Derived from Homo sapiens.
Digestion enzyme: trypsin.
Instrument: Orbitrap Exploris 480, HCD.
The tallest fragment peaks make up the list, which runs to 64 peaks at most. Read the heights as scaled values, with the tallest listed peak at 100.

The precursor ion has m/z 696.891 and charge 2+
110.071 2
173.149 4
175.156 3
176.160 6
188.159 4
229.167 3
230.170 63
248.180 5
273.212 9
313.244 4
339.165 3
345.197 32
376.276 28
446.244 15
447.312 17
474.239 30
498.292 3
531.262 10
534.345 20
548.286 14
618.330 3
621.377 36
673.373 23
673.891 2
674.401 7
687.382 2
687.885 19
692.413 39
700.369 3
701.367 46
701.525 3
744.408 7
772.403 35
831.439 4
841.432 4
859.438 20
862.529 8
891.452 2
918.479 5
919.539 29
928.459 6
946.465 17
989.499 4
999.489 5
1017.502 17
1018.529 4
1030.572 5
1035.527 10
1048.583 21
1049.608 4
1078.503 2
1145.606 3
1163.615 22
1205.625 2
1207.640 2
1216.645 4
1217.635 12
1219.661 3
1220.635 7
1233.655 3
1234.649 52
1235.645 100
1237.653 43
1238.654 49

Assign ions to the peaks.
376.276 -> y1, 447.312 -> y2, 534.345 -> y3, 621.377 -> y4, 692.413 -> y5, 919.539 -> y7, 1048.583 -> y8, 345.197 -> b1, 474.239 -> b2, 531.262 -> b3, 701.367 -> b4, 772.403 -> b5, 859.438 -> b6, 946.465 -> b7, 1017.502 -> b8, 674.401 -> y5-H2O, 1030.572 -> y8-H2O, 841.432 -> b6-H2O, 928.459 -> b7-H2O, 999.489 -> b8-H2O, 446.244 -> a2, 673.373 -> a4, 744.408 -> a5, 831.439 -> a6, 918.479 -> a7, 687.885 -> prec-H2O++, 230.170 -> tag ion

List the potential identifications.
1. (tmt)-DEGK(ac)ASSAK(tmt) [fairly confident, 90%]

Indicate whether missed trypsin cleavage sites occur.
Missed sites: 0.

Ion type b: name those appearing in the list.
b1, b2, b3, b4, b5, b6, b7 and b8.

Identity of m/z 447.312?
The peak at m/z 447.312 comes from y2, that is, the last 2 residues (AK), charge 1+.